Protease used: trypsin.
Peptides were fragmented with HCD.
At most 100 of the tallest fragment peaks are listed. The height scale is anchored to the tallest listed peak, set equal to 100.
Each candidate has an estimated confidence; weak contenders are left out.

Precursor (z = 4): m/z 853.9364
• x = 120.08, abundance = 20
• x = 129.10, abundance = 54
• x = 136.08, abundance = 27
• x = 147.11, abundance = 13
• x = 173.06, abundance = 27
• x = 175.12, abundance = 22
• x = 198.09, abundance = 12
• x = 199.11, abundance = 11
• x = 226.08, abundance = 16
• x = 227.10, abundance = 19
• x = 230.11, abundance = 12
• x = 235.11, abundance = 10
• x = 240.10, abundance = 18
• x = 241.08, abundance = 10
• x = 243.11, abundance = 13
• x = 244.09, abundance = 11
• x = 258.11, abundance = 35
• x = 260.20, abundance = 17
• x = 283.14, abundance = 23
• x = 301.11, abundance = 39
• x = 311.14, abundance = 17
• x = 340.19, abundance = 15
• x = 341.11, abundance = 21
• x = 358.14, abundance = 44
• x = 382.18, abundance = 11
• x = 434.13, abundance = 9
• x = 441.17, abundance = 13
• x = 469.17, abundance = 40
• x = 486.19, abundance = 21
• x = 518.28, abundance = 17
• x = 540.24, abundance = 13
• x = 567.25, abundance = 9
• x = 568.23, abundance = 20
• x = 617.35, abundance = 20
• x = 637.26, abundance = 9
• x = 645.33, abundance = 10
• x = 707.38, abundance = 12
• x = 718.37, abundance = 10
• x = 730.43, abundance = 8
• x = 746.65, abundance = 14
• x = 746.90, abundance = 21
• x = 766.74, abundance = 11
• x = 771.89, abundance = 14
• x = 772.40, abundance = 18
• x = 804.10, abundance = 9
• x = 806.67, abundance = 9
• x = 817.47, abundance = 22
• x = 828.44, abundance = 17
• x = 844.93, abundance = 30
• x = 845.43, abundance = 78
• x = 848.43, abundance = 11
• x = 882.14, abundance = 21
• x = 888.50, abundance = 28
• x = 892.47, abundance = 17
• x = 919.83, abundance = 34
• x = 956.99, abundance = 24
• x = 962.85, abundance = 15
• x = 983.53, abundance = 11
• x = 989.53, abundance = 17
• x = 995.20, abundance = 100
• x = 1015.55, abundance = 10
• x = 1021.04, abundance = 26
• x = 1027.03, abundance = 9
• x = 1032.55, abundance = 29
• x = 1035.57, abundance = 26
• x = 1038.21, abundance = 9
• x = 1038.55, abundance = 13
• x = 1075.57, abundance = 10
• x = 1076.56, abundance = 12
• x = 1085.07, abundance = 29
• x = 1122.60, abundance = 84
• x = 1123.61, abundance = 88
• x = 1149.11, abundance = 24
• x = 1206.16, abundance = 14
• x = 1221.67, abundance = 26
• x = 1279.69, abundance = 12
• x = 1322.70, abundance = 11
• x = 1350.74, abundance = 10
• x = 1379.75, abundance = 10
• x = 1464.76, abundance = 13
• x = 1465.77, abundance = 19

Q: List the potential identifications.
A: [Carbamyl]-EQEPELSFLKQKEQLEAEAQALRQELER
ID confidence: very strong, 99%

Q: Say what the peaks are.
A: 995.20 = y25+++, 301.11 = b2+, 919.83 = y23+++, 1085.07 = y18++, 173.06 = b1+, 1021.04 = y17++, 1149.11 = y19++, 956.99 = y16++, 175.12 = y1+, 746.90 = y25++++ isotope, 882.14 = y22+++, 120.08 = imm. F, 772.40 = y13++ isotope, 828.44 = y14++, 892.47 = y15++, 340.19 = internal-PEL, 962.85 = y24+++, 746.65 = y25++++, 771.89 = y13++, 1076.56 = y18-NH3++, 707.38 = y12++, 1322.70 = y22++, 1038.21 = y26+++, 804.10 = y20+++